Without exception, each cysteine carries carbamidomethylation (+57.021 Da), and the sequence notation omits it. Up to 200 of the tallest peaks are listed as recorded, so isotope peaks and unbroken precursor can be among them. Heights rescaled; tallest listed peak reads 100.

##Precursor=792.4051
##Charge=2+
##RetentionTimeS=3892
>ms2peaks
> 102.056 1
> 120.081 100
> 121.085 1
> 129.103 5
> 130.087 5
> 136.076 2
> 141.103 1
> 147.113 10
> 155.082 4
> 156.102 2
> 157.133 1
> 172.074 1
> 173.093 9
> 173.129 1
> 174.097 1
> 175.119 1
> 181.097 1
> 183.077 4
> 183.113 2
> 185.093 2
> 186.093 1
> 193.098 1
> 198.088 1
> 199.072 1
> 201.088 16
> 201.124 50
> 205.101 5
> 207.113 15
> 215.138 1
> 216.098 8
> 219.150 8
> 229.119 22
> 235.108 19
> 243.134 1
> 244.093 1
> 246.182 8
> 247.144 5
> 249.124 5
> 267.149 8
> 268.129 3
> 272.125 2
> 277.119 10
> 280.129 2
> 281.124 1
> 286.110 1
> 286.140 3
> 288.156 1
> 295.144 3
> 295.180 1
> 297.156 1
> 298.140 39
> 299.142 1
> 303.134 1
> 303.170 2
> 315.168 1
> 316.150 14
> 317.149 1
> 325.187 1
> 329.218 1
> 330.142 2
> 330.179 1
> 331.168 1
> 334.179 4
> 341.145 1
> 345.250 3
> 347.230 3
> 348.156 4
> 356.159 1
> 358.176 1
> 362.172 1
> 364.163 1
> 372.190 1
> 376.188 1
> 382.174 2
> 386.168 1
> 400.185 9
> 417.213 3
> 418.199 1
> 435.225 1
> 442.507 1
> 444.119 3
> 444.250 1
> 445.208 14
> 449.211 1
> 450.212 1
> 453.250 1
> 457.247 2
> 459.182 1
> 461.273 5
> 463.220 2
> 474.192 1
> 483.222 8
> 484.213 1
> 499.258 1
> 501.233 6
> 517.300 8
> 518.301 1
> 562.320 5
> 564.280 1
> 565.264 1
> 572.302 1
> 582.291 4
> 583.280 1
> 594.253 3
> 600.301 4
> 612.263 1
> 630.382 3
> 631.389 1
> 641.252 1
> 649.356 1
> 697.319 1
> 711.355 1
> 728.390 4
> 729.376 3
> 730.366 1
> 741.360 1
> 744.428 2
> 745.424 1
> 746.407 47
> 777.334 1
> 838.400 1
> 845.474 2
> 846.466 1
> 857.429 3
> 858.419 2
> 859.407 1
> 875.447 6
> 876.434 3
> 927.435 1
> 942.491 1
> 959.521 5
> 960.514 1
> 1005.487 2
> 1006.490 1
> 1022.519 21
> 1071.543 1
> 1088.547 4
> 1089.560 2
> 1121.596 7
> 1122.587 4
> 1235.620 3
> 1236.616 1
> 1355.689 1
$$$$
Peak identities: 147.113 y1, 246.182 y2, 347.230 y3, 461.273 y4, 562.320 y5, 649.356 y6, 746.407 y7, 875.447 y8, 1022.519 y9, 1121.596 y10, 1355.689 y12, 229.119 b2, 316.150 b3, 463.220 b4, 838.400 b7, 129.103 y1-H2O, 130.087 y1-NH3, 329.218 y3-H2O, 444.250 y4-NH3, 728.390 y7-H2O, 729.376 y7-NH3, 858.419 y8-NH3, 1005.487 y9-NH3, 298.140 b3-H2O, 445.208 b4-H2O, 201.124 a2, 288.156 a3, 435.225 a4, 185.093 internal PS, 198.088 internal TN-H2O, 207.113 internal SF-CO, 216.098 internal TN, 219.150 internal FV-CO, 235.108 internal SF, 247.144 internal FV, 249.124 internal FE-CO, 268.129 internal PST-H2O, 277.119 internal FE, 286.140 internal PST, 297.156 internal NTV-H2O, 303.134 internal STN, 315.168 internal NTV, 317.149 internal TNT, 334.179 internal SFV, 358.176 internal VFE-H2O, 376.188 internal VFE, 400.185 internal PSTN, 501.233 internal PSTNT, 600.301 internal PSTNTV, 102.056 Imm-E, 120.081 Imm-F, 121.085 Imm-F M+1, 299.142 b3-H2O M+1, 1006.490 y9-NH3 M+1
Matches:
#1 DISFVFEPSTNTVK - 0.99
Modifications: none
Formula: C72H110N16O24
Theoretical neutral mass: 1582.7879 Da
Error: +4.9 ppm
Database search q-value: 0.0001
Protein match: Lipoprotein (HMPREF9195_01508, A0AA87NQS1)
Position in protein: 62-75
Precursor neutral mass: 1582.796 Da

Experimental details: Sample conditions: organism: Treponema sp. T19; material: cell pellet. Proteolytic enzyme: trypsin. The data come from Q Exactive.